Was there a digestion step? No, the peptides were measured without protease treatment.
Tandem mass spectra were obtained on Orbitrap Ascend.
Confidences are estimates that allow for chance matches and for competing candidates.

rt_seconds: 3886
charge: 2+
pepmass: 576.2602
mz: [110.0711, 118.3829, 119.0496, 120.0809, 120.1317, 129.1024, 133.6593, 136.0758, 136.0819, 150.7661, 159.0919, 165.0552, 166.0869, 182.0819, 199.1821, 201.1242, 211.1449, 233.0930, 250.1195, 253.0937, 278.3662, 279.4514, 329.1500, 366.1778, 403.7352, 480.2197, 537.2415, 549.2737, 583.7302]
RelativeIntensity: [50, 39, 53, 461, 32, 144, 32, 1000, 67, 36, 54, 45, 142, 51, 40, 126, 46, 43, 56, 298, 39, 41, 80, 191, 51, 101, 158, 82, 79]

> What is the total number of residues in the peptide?
A total of 10 residues.

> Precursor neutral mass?
1150.506 Da, the result of (m/z minus 1.00728) times 2.

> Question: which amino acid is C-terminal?
Phenylalanine, symbol F.

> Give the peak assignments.
y1	166.0869
y2	329.1500
b2	253.0937
b3	366.1778
b4	480.2197
b5	537.2415
immonium H	110.0711
immonium F	120.0809
immonium Y	136.0758

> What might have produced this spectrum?
DHINGATNYF (firm)

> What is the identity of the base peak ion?
Ion: immonium Y. m/z: 136.0758. Corresponds to the immonium ion of tyrosine.

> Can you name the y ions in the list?
y1 and y2.

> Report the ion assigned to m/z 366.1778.
m/z 366.1778, ion b3, the first 3 residues (DHI), charge 1+.